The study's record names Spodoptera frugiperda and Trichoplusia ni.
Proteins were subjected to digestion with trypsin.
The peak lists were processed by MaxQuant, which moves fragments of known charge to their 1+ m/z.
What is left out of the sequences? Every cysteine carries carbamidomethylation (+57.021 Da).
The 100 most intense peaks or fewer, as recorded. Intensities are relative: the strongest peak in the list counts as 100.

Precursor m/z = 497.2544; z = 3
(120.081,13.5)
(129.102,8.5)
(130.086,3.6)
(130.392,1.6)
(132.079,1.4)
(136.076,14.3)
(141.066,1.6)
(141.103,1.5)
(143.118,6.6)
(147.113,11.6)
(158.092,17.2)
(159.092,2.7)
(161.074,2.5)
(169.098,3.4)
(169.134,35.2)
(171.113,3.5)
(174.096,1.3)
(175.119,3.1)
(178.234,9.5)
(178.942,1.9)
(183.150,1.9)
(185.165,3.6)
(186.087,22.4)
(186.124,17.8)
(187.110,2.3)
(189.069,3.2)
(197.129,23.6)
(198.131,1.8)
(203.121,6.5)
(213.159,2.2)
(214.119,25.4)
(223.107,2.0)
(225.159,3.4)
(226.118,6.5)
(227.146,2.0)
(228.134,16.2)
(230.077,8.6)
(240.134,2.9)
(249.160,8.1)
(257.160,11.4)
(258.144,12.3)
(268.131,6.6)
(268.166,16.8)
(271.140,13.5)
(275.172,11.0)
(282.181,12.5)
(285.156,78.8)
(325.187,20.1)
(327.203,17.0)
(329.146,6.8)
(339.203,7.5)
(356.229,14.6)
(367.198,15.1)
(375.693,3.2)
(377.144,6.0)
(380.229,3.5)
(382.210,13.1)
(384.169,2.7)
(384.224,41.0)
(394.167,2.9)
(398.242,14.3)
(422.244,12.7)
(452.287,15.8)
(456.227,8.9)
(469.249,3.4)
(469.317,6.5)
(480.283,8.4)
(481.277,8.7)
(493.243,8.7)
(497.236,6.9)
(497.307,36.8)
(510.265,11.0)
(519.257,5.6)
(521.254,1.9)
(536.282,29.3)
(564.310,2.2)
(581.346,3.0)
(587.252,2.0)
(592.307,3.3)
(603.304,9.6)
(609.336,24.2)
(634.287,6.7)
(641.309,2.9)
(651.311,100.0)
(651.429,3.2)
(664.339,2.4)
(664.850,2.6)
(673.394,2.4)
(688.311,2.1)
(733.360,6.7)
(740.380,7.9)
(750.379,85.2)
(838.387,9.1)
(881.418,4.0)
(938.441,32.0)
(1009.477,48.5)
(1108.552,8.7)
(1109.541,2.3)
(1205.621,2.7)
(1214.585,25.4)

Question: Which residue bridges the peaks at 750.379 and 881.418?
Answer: The gap amounts to 131.039; the matching residue is methionine (M) at residue mass 131.040.

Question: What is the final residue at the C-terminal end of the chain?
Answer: Lysine, K.

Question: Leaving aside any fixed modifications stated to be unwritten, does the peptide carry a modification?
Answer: No, nothing to report.

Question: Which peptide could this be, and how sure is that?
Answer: NAVPVAGMVDNFQK
Probability correct: 0.99
Lower-ranked matches: -

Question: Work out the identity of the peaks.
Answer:
y1: 147.113
y2: 275.172
y3: 422.244
y4: 536.282
y5: 651.311
y6: 750.379
y6^2: 375.693
y7: 881.418
y8: 938.441
y9: 1009.477
y10: 1108.552
y11^2: 603.304
b2: 186.087
b3: 285.156
b4: 382.210
b5: 481.277
b7: 609.336
b8: 740.380
y1-18: 129.102
y1-17: 130.086
y2-17: 258.144
y4-17: 519.257
y5-17: 634.287
b3-17: 268.131
b7-17: 592.307
a2: 158.092
a3: 257.160
int AV-28: 143.118
int GM-28: 161.074
int VP-28: 169.134
int AV: 171.113
int GM: 189.069
int VP: 197.129
int VAG: 228.134
int DN: 230.077
int AVP: 268.166
int PVAG: 325.187
int VDN: 329.146
int DNF: 377.144
int PVAGM: 456.227
imm. F: 120.081
int VP isotope: 198.131

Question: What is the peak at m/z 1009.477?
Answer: m/z 1009.477 corresponds to y9, i.e. the last 9 residues (AGMVDNFQK), charge 1+.

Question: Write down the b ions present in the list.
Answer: b2, b3, b4, b5, b7 and b8.

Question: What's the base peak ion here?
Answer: m/z 651.311 is y5: the last 5 residues (DNFQK), charge 1+.

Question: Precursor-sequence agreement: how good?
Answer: Calculated m/z: 497.2538; error: +1.3 ppm.